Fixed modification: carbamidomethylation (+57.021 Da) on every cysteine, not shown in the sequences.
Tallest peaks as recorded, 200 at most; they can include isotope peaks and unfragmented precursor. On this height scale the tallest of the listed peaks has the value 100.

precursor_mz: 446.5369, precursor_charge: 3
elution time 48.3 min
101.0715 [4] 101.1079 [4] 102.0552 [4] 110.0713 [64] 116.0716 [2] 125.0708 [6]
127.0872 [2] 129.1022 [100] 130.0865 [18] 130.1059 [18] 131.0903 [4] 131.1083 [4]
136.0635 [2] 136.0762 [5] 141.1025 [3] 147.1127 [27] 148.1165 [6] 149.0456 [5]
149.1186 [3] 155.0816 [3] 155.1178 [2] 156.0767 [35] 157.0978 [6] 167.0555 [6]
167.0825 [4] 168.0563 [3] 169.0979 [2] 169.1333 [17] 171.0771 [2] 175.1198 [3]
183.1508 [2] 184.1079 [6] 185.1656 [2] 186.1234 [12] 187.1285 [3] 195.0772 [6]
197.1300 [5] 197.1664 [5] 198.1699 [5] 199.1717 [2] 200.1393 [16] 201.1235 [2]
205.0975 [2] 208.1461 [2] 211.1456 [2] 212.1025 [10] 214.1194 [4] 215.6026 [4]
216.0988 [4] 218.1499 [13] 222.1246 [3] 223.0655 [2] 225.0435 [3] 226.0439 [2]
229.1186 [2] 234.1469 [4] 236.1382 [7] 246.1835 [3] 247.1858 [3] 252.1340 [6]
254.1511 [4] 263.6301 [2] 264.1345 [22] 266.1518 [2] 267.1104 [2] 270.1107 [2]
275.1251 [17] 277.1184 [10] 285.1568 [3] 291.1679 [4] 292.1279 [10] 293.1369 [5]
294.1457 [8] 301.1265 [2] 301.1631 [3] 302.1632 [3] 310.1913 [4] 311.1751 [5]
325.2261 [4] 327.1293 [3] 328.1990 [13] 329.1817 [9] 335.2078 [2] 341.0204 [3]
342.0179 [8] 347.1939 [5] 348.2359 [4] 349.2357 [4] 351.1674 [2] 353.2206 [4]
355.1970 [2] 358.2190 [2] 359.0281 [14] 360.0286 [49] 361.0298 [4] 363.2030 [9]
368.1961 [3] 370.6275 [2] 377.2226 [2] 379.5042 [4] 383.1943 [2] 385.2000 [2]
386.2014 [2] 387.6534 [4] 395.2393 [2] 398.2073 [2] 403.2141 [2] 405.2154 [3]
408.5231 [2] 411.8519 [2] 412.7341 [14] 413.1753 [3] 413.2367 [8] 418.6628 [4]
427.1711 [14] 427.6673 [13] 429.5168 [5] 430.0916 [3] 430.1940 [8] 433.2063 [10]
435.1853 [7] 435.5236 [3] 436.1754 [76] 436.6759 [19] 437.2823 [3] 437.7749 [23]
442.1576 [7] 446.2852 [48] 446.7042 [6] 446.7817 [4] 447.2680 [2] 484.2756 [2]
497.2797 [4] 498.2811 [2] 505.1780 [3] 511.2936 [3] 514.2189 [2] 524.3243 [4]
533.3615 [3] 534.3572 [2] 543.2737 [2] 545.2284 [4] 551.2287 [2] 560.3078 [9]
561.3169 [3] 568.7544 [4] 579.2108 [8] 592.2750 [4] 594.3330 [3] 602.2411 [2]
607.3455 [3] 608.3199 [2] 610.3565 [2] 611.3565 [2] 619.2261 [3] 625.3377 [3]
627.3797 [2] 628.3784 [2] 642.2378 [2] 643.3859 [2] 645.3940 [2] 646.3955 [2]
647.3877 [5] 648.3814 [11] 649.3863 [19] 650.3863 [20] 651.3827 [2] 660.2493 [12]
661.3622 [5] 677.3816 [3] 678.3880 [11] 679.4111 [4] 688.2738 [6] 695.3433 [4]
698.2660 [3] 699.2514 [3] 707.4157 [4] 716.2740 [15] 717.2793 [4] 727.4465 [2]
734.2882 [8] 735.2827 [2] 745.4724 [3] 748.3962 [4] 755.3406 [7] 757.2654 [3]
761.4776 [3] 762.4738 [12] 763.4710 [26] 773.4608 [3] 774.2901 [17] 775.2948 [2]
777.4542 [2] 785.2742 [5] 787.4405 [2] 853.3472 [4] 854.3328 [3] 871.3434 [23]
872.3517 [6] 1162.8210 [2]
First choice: NPVGVPNDDHHH
Match confidence: 0.99
Could also be: none in contention
Elemental formula: C56H80N20O19
Calculated mass: 1336.5909 Da
Precursor error: -1.5 ppm
Share of listed intensity explained: 29%
Bonds covered: 11 of 11
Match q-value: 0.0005
Protein match: Cytochrome c oxidase subunit 4, mitochondrial (COX4, P04037)
Protein positions: 144-155
Measured neutral mass: 1336.589 Da
Order taken from the database: none
Assignments: {"436.18": "y7^2", "110.07": "imm H", "156.08": "y1", "871.34": "y7", "436.68": "y7^2 iso1", "774.29": "y6", "275.13": "y2-18", "716.27": "internal-PNDDHH", "427.17": "y7-18^2", "427.67": "y7-17^2", "660.25": "y5", "212.10": "b2", "294.15": "b3-17", "430.19": "y3", "442.16": "internal-PNDD", "184.11": "a2", "195.08": "b2-17", "872.35": "y7 iso1", "311.18": "b3", "293.14": "y2", "254.15": "internal-PVG", "353.22": "internal-PVGV", "215.60": "y3^2", "387.65": "y6^2", "717.28": "internal-PNDDHH iso1", "853.35": "y7-18", "545.23": "y4", "505.18": "internal-DDHH", "327.13": "internal-PND", "757.27": "y6-17", "368.20": "b4", "775.29": "y6 iso1", "514.22": "y9^2", "351.17": "b4-17", "408.52": "y11^3", "642.24": "y5-18"}

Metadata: The sample under study is from Saccharomyces cerevisiae. Sample conditions: material: mitochondria. Protease: trypsin. Mass spectrometer: Orbitrap Exploris 480.